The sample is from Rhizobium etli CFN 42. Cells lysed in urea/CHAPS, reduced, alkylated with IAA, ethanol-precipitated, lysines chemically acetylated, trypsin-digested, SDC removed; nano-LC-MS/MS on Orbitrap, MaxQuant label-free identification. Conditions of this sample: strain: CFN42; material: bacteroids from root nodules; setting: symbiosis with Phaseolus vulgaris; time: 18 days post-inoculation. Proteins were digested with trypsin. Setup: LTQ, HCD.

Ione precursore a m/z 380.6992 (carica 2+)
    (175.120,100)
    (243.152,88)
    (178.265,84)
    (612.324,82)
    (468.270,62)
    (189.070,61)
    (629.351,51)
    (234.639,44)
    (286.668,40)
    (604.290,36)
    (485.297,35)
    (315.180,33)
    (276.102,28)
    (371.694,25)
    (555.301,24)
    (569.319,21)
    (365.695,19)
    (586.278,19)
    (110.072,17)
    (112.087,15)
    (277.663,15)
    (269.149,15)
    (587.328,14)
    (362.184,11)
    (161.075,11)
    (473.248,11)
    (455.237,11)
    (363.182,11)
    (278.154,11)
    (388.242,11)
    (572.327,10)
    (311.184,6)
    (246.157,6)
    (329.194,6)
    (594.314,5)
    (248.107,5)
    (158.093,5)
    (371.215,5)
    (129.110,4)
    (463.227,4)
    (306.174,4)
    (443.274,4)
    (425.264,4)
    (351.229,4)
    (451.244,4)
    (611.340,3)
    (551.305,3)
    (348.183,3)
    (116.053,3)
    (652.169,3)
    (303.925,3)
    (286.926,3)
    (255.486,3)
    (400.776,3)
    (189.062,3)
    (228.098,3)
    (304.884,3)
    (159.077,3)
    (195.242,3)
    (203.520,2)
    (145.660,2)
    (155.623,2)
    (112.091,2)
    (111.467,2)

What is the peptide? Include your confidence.
MGSPGRR, probability 0.98

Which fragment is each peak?
mz,ion
175.120,y1+ +R
388.242,y3+ +GR
485.297,y4+ +P
243.152,y4++
572.327,y5+ +S
286.668,y5++
629.351,y6+ +G
315.180,y6++
189.070,b2+ +MG
276.102,b3+ +S
586.278,b6+ +PGR
158.093,y1-NH3+
371.215,y3-NH3+
468.270,y4-NH3+
234.639,y4-NH3++
555.301,y5-NH3+
277.663,y5-H2O++
278.154,y5-NH3++
611.340,y6-H2O+
612.324,y6-NH3+
306.174,y6-H2O++
161.075,a2+
248.107,a3+
371.694,prec-H2O++
311.184,PGR internal
112.087,imm R-NH3

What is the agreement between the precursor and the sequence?
Calculated m/z 380.6978 implies an error of +3.8 ppm.